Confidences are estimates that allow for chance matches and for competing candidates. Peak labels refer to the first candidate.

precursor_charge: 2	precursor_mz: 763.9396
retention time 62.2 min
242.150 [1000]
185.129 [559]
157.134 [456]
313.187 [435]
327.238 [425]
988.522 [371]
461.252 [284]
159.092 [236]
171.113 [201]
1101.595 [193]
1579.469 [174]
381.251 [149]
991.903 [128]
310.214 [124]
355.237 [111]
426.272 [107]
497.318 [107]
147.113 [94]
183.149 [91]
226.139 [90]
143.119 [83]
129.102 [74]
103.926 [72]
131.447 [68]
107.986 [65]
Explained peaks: y1 = 147.11; y4 = 461.25; y10 = 988.52; b2 = 185.13; b3 = 242.15; b4 = 355.24; b5 = 426.27; y1-H2O = 129.10; a2 = 157.13; a4 = 327.24; internal-IG-CO = 143.12; internal-IG = 171.11; internal-AIAG = 313.19; imm. W = 159.09
Likeliest peptide: AIGLAIAGQGTIGAWK (confidence 45%); or ALGLAIAGQGTIGAWK (confidence 45%)
Precursor neutral mass: 1525.865 Da

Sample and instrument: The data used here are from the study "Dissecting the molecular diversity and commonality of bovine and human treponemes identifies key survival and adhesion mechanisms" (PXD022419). The digestion used trypsin. The experiment used Q Exactive as its mass spectrometer.